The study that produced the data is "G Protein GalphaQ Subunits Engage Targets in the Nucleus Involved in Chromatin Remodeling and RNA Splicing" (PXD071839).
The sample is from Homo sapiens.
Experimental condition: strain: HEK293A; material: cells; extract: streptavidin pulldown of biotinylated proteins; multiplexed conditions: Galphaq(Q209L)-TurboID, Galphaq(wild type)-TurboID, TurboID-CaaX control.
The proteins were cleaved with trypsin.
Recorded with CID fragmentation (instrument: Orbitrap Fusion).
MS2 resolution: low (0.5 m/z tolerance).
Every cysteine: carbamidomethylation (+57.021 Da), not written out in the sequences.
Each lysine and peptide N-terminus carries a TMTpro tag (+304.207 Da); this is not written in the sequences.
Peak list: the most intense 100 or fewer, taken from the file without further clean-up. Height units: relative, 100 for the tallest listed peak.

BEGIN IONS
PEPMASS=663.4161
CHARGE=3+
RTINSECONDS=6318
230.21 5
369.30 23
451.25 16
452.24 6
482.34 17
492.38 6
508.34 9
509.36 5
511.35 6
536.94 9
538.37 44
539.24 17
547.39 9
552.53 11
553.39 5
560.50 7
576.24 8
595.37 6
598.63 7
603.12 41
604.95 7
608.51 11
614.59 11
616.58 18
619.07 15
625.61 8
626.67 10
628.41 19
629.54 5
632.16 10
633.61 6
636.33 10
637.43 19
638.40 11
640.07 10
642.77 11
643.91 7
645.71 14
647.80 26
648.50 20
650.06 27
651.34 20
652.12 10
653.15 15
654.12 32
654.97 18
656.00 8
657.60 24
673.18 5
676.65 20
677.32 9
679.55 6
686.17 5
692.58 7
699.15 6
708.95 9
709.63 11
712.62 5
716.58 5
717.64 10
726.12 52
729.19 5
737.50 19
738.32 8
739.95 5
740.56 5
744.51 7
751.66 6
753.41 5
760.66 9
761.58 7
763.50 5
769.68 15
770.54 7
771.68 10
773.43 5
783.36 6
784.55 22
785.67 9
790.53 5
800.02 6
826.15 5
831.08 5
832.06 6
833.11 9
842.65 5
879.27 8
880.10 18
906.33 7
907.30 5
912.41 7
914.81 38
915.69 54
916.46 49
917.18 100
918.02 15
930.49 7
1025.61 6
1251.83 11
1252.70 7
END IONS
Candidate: KPELQFVSK 0.99
PTMs: only the fixed ones
Precursor error: -1.2 ppm
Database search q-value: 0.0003
Source protein: BTB/POZ domain-containing protein 3 (BTBD3, Q9Y2F9)
Position in protein: 357-365
Observed mass: 1987.226 Da
Order not shown by the fragments: P2-E3, L4-Q5
Fragment ions:
- 451.25: y1
- 538.37: y2
- 637.43: y3
- 784.55: y4
- 1025.61: y6
- 1251.83: y8
- 626.67: y8++
- 737.50: b1
- 369.30: b1++
- 482.34: b3++
- 603.12: b5++
- 676.65: b6++
- 726.12: b7++
- 769.68: b8++
- 760.66: b8-H2O++
- 657.60: p-H2O+++
- 452.24: y1 isotope
- 539.24: y2 isotope
- 738.32: b1 isotope
- 785.67: y4 isotope
- 1252.70: y8 isotope